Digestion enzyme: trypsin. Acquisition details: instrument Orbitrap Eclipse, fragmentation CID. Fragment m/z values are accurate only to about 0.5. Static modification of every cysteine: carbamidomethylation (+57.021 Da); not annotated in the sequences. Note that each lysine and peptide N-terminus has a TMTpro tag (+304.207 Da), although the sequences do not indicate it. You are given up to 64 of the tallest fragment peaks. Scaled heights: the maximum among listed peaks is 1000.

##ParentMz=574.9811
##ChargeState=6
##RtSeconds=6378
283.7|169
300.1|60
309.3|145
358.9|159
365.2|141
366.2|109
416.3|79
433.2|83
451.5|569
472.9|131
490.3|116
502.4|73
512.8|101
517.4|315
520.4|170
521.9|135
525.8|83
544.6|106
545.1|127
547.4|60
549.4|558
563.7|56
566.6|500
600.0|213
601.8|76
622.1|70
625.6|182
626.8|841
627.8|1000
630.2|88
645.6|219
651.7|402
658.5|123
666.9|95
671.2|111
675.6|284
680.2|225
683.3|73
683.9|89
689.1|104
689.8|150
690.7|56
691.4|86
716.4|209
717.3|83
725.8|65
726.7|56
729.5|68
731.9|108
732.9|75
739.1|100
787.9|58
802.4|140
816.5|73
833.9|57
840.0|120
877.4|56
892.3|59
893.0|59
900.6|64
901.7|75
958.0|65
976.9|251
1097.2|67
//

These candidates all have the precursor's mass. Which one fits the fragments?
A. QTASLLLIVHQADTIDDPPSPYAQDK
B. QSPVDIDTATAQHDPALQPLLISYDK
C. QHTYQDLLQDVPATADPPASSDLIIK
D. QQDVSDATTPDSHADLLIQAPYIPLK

Best fit: B
Series b and y, matched ions: 6 for A, 17 for B, 7 for C and 3 for D.

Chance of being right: 99%
What each peak is: y1+ 451.5, y2+ 566.6, y3+ 729.5, y4+ 816.5, y6++ 521.9, y17+++ 739.1, b2+ 520.4, b4+ 716.4, b16++ 976.9, b18++ 1097.2, b2-H2O+ 502.4, b4+ 13C 717.3